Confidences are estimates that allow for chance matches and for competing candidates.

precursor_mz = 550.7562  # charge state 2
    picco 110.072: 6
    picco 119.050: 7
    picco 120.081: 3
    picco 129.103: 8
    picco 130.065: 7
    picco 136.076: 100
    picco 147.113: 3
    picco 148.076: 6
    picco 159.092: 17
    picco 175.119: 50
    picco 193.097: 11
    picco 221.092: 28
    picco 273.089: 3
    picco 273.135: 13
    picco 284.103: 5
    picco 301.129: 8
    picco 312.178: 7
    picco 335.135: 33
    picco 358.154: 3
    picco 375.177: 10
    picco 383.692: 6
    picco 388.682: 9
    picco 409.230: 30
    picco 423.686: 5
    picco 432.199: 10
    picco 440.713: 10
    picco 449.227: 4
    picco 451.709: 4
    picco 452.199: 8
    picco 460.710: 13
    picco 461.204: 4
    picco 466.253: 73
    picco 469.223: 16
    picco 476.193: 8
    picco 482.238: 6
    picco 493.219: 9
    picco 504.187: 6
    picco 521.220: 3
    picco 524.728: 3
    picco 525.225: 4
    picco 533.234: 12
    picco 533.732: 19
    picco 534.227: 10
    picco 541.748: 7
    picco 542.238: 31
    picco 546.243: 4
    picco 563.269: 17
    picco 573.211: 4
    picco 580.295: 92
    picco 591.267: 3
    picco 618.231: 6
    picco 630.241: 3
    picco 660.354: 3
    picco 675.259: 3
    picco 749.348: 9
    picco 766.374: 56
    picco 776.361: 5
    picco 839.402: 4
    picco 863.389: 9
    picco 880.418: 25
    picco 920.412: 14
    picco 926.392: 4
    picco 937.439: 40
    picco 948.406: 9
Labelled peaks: 175.119 = y1 +R; 312.178 = y2 +H; 409.230 = y3 +P; 466.253 = y4 +G; 580.295 = y5 +N; 766.374 = y6 +W; 383.692 = y6^2; 880.418 = y7 +N; 440.713 = y7^2; 937.439 = y8 +G; 469.223 = y8^2; 221.092 = b2 +YG; 335.135 = b3 +N; 521.220 = b4 +W; 926.392 = b8; 449.227 = y4-NH3; 563.269 = y5-NH3; 749.348 = y6-NH3; 375.177 = y6-NH3^2; 863.389 = y7-NH3; 432.199 = y7-NH3^2; 920.412 = y8-NH3; 460.710 = y8-NH3^2; 504.187 = b4-NH3; 618.231 = b5-NH3; 675.259 = b6-NH3; 193.097 = a2; 493.219 = a4; 541.748 = precursor-H2O^2; 542.238 = precursor-NH3^2; 273.135 = int(NW-CO); 301.129 = int(NW); 110.072 = imm. H; 136.076 = imm. Y; 159.092 = imm. W
Match: YGNWNGPHR (almost certain, 99%)
Modified residues: none | Protein match: Cartilage acidic protein 1 (CRTAC1, Q9NQ79) | Location: 310-318 | Species: Homo sapiens | Observed mass: 1099.498 Da | Stretches of unproven order: none

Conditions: Taxon: Homo sapiens. Fragmentation | HCD.